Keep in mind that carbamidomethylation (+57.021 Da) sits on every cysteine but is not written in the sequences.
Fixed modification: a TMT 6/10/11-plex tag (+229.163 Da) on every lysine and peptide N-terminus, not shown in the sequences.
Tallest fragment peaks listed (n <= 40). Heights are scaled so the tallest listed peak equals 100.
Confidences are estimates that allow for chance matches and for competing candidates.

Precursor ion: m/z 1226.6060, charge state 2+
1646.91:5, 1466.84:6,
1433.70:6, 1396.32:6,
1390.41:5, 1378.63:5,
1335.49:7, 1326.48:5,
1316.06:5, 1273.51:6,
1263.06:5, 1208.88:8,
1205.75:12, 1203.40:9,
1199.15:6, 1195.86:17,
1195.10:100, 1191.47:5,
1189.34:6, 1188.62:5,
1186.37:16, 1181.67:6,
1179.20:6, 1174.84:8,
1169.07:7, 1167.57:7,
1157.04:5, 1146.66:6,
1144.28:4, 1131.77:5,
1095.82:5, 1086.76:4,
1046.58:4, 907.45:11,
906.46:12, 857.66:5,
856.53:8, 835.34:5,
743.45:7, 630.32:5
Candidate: LASEILM[+15.9949]QNWDAAMEDLTR
How sure: highly likely
PTMs: oxidation on M7
Bonds covered: 6 of 18
Protein: Eukaryotic translation initiation factor 3 subunit E (EIF3E, P60228)
Position in protein: 173-191
Measured neutral mass: 2451.197 Da
Residues whose order the peaks leave open: L1-E4, M7-Q8, N9-D11, A13-R19
Marked peaks: 835.34 is y7+, 906.46 is y8+ +A, 630.32 is b4+, 743.45 is b5+ +I, 856.53 is b6+ +L, 1131.77 is b8+ +M[+15.9949]Q, 857.66 is b6+ iso1

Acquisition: organism=Homo sapiens. Experimental condition: fraction: 17. Digestion was done with trypsin. Note that the data were acquired on Orbitrap Fusion Lumos with CID fragmentation. Fragments were measured at unit resolution, so match them within 0.5 m/z.